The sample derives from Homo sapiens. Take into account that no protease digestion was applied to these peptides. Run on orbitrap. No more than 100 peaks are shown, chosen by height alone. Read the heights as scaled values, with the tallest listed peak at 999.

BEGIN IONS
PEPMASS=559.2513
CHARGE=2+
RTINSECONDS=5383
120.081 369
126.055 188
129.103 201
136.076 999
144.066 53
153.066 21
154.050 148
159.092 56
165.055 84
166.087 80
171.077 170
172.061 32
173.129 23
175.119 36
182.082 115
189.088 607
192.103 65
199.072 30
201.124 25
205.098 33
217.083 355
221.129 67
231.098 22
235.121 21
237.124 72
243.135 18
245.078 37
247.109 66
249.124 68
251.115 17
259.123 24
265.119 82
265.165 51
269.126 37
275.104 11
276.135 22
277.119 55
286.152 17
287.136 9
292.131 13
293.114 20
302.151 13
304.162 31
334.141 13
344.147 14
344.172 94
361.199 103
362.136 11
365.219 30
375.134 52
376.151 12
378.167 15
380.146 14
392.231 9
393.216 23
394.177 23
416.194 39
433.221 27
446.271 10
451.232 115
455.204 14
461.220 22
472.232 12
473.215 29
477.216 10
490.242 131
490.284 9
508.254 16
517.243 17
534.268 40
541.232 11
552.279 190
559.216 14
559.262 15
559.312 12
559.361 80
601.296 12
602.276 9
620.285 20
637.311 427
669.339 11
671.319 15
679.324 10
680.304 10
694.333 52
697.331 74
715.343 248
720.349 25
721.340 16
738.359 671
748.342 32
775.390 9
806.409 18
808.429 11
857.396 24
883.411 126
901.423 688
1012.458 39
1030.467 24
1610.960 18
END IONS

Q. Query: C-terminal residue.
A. Tryptophan, symbol W.

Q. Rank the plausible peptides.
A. SEYTFERW
Confidence: high, 99%

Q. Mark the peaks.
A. Imm-Y (136.076), y6 (901.423), y5 (738.359), a2 (189.088), y4 (637.311), Imm-F (120.081), b2 (217.083), y3 (490.242), y6-H2O (883.411), y2 (361.199), y2-NH3 (344.172), int. YT (265.119), int. YT-CO (237.124), int. TF (249.124), int. TF-CO (221.129), int. YT-H2O (247.109), Imm-W (159.092), int. FE (277.119), int. TFER (534.268), y7-H2O (1012.458), y1 (205.098), b2-H2O (199.072), y3-NH3 (473.215), int. FER (433.221), y5-H2O (720.349), y7 (1030.467), int. EY (293.114), y4-NH3 (620.285), int. ER (286.152), int. TFE (378.167), b3 (380.146), y3-H2O (472.232), int. EY-H2O (275.104), int. EYTF (541.232), b3-H2O (362.136)

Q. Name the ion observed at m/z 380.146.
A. At m/z 380.146 the ion is b3, which denotes the first 3 residues (SEY), charge 1+.

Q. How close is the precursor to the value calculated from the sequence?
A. Taking 559.2511 as the calculated m/z, the error equals +0.4 ppm.

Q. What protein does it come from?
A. FERM, ARHGEF and pleckstrin domain-containing protein 1 (FARP1, Q9Y4F1), residues 1013 to 1020.